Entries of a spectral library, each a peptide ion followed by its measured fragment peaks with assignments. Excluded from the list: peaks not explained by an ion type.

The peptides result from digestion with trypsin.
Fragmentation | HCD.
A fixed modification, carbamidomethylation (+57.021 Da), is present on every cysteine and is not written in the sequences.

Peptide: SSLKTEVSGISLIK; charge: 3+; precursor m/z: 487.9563
129.102 100 y(1)-H2O
130.086 18 y(1)-NH3
147.076 12 a(2)
147.113 36 y(1)
175.072 12 b(2)
187.144 24 y(3)^2
240.134 9 internal-SGI-H2O
242.185 12 y(2)-H2O
258.144 8 internal-SGI
260.197 19 y(2)
458.263 11 internal-KTEV
460.313 28 y(4)
514.803 8 y(10)-H2O^2
573.394 9 y(5)
628.328 16 b(6)-H2O
630.419 31 y(6)
646.339 35 b(6)
717.448 45 y(7)
745.410 11 b(7)
1046.606 11 y(10)
Confidence: very high

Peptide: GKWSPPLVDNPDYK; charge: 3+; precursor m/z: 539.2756
129.102 100 y(1)-H2O
136.076 85 immonium Y
147.113 37 y(1)
278.646 21 b(5)^2
310.174 26 y(2)
327.172 30 b(6)^2
522.253 23 y(4)
751.323 37 y(6)
766.418 26 b(7)
850.392 29 y(7)
Confidence: very high

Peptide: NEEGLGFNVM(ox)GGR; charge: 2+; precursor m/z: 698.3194
120.081 4 immonium F
216.098 37 a(2)
226.082 21 b(2)-H2O
227.066 9 b(2)-NH3
244.092 66 b(2)
289.161 16 y(3)
300.155 4 internal-EGL
356.108 5 b(3)-NH3
372.198 4 y(4)-CH4SO
373.135 25 b(3)
413.131 13 b(4)-NH3
430.158 20 b(4)
436.193 15 y(4)
515.247 9 a(5)
535.263 14 y(5)
543.240 5 b(5)
585.309 12 y(6)-CH4SO
649.310 31 y(6)
732.375 11 y(7)-CH4SO
789.397 62 y(8)-CH4SO
796.375 28 y(7)
853.398 100 y(8)
902.477 11 y(9)-CH4SO
959.505 46 y(10)-CH4SO
966.478 14 y(9)
1023.504 53 y(10)
1152.541 31 y(11)
Confidence: very high

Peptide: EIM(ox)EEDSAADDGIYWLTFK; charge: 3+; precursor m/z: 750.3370
120.081 38 immonium F
129.102 32 y(1)-H2O
130.086 11 y(1)-NH3
136.076 52 immonium Y
143.118 13 internal-GI-CO
147.113 26 y(1)
159.091 24 immonium W
171.112 10 internal-GI
187.071 12 internal-AD
215.139 13 a(2)
277.085 12 internal-M(ox)E
294.181 18 y(2)
350.148 17 internal-YW
372.158 29 b(3)-H2O
395.230 36 y(3)
406.126 11 internal-M(ox)EE
501.199 12 b(4)-H2O
508.313 30 y(4)
630.243 10 b(5)-H2O
694.393 35 y(5)
832.305 14 b(7)-H2O
857.457 100 y(6)
1027.568 17 y(8)
1142.583 14 y(9)
1257.616 11 y(10)
Confidence: very high

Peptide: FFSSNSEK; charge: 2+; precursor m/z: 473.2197
120.081 100 immonium F
129.103 8 y(1)-H2O
130.087 2 y(1)-NH3
147.113 6 y(1)
267.149 38 a(2)
295.144 5 b(2)
363.188 5 y(3)
477.228 2 y(4)
564.262 5 y(5)
633.283 6 y(6)-H2O
634.270 2 y(6)-NH3
651.294 56 y(6)
780.357 5 y(7)-H2O
798.362 22 y(7)
Confidence: very high